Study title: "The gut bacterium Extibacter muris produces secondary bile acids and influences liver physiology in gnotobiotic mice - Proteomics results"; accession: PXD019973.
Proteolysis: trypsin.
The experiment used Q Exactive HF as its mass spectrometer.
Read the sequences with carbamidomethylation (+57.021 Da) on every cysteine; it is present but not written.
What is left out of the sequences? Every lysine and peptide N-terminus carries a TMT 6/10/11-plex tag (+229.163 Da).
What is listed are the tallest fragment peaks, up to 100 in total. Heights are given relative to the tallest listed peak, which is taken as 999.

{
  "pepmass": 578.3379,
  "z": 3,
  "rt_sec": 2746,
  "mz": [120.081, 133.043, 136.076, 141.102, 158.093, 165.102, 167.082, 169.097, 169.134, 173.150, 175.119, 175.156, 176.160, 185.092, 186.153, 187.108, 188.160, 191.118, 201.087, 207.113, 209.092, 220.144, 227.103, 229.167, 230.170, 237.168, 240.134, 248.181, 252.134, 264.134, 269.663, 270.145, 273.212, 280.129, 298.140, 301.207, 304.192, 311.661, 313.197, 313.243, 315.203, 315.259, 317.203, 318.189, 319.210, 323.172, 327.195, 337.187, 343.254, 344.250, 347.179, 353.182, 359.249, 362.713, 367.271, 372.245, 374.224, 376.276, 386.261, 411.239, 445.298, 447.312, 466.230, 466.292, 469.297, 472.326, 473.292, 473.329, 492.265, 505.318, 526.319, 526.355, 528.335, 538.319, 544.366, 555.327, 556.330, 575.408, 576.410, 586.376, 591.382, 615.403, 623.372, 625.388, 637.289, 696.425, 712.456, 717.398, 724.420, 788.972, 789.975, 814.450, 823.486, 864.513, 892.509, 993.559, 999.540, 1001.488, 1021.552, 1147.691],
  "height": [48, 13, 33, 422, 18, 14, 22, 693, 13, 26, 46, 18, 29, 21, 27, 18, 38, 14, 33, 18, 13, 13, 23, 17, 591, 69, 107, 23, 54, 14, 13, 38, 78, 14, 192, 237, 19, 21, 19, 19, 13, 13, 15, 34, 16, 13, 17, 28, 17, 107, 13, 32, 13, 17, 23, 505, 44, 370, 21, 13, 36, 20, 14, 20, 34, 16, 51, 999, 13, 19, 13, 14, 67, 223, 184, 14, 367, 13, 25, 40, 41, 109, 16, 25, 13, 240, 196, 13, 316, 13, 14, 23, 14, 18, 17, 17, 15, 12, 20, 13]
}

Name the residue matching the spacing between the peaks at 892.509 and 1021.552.
The gap is 129.043, which matches glutamate (E), residue mass 129.043.

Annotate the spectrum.
376.276: y1, 473.329: y2, 237.168: y2^2, 544.366: y3, 615.403: y4, 712.456: y5, 301.207: b1, 372.245: b2, 469.297: b3, 556.330: b4, 724.420: b6, 892.509: b8, 1021.552: b9, 359.249: y1-NH3, 526.355: y3-H2O, 823.486: y6-H2O, 538.319: b4-H2O, 273.212: a1, 344.250: a2, 528.335: a4, 696.425: a6, 864.513: a8, 993.559: a9, 141.102: int(AP-CO), 167.082: int(PS-H2O), 169.097: int(AP), 185.092: int(PS), 201.087: int(AE), 209.092: int(EP-H2O), 227.103: int(EP), 240.134: int(APA), 280.129: int(PAE-H2O), 298.140: int(PAE), 337.187: int(PAPA), 353.182: int(APSP), 466.230: int(PAPAE), 230.170: whole tag

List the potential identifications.
AAPSPAPAEPAAPK
Est. probability: 0.99

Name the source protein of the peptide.
BAG family molecular chaperone regulator 3 (Bag3, Q9JLV1), residues 401 to 414.

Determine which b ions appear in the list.
b1, b2, b3, b4, b6, b8 and b9.

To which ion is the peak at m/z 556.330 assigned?
That's b4 at m/z 556.330, in other words the first 4 residues (AAPS), charge 1+.